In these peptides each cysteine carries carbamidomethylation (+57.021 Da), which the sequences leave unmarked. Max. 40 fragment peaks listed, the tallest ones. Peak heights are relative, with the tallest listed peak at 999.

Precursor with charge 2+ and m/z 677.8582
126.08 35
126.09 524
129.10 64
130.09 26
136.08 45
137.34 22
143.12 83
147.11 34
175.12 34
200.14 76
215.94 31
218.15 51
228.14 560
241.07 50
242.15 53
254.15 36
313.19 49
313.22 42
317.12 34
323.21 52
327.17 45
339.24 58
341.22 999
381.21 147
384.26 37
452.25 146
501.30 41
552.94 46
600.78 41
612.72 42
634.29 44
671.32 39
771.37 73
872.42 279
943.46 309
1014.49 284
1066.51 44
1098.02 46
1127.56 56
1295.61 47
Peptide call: [Acetyl]-KGLAATTSMAYAK
Probability: 0.90
Close rivals: K[Acetyl]GLAATTSMAYAK (confidence 0.10)
Localization is not certain.
PTMs: acetylation on the N-terminus
Calculated monoisotopic mass: 1353.6962 Da
Precursor error: +4.1 ppm
Explained intensity: 71%
Measured neutral mass: 1353.702 Da
Interpreted peaks (first sequence):
147.11,y1
218.15,y2
381.21,y3
452.25,y4
771.37,y7
872.42,y8
943.46,y9
1014.49,y10
228.14,b2
341.22,b3
129.10,y1-H2O
130.09,y1-NH3
323.21,b3-H2O
143.12,a1
200.14,a2
313.22,a3
242.15,internal GLA
313.19,internal GLAA
136.08,Y immonium

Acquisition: Sample species: Homo sapiens. The proteins had been digested by trypsin. Fragmentation was done with HCD.